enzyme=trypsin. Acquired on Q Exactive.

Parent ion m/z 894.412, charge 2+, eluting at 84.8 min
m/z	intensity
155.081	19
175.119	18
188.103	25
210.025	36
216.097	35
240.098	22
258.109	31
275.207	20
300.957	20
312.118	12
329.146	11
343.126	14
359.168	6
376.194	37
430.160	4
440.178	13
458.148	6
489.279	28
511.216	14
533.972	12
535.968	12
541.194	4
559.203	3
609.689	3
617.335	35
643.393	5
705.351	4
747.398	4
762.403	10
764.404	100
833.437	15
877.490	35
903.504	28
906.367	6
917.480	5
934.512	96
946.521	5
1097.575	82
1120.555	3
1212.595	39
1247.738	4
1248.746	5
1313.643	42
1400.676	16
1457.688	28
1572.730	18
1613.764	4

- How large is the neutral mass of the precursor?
  1786.809 Da; that is (m/z − 1.00728) times 2.

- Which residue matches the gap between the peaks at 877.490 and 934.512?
  The spacing comes out at 57.022. That corresponds to glycine (G), residue mass 57.021.

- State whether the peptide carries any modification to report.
  No, nothing to report.

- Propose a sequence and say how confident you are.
  NTDGSTDYGIFQINSR
Assignment confidence: confident

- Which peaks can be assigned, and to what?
  175.119 -> y1 | 376.194 -> y3 | 489.279 -> y4 | 617.335 -> y5 | 764.404 -> y6 | 877.490 -> y7 | 934.512 -> y8 | 1097.575 -> y9 | 1212.595 -> y10 | 1313.643 -> y11 | 1400.676 -> y12 | 1457.688 -> y13 | 1572.730 -> y14 | 216.097 -> b2 | 359.168 -> y3-NH3 | 917.480 -> y8-NH3 | 458.148 -> b5-NH3 | 559.203 -> b6-NH3 | 188.103 -> a2